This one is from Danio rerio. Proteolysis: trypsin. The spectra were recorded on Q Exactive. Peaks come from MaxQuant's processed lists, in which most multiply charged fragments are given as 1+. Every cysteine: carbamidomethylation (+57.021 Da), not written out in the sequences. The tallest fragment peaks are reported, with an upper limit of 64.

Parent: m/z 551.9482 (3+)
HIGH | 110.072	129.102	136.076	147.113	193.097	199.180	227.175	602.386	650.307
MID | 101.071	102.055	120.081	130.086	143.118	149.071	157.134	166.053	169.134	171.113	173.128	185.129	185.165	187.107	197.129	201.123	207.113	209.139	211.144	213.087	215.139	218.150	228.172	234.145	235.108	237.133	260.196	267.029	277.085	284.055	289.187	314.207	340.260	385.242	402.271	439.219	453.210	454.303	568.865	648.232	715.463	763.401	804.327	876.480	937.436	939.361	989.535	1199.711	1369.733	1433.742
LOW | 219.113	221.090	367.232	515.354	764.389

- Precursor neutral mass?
  1652.823 Da, i.e. (m/z − 1.00728) × 3.

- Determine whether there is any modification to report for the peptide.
  Yes - oxidation on M4.

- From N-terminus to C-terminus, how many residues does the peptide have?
  The peptide is 15 residues long.

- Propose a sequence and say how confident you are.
  GYDM[Oxidation]RNDAISILAAK
Probability correct: 99%
Other candidates: n/a

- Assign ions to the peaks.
  - y1-H2O, 129.10
- y1-NH3, 130.09
- Y immonium, 136.08
- y1, 147.11
- a2, 193.10
- y2-NH3, 201.12
- y2, 218.15
- b2, 221.09
- y3, 289.19
- int(ISI), 314.21
- y4-NH3, 385.24
- y4, 402.27
- y5, 515.35
- y6, 602.39
- b7-CH4SO, 804.33
- b8, 939.36
- y13-CH4SO, 1369.73
- y13, 1433.74

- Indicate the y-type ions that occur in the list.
  y1, y2, y3, y4, y5, y6 and y13.